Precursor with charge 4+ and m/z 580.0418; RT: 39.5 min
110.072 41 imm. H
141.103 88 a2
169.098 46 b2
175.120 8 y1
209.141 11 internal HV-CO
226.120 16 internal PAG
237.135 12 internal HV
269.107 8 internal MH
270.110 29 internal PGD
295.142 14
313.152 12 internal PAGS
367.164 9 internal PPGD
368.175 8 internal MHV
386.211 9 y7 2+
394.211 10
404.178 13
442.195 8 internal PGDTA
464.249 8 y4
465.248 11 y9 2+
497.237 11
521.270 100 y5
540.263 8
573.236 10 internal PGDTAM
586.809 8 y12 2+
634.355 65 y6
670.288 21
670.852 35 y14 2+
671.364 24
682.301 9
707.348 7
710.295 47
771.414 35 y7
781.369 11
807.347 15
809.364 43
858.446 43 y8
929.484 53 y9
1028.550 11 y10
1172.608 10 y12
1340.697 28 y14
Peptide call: APPGDTAMHVPAGSVASHLGTTSR, fairly confident
Chemical formula: C97H157N31O33S
Calculated mass: 2316.1281 Da
Explained intensity: 76%
Bond coverage: 11 of 23
From protein: Tumor necrosis factor ligand superfamily member 8 (TNFSF8, P32971)
Observed mass: 2316.138 Da

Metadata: The biological material was derived from Homo sapiens. Spectra were acquired by HCD fragmentation.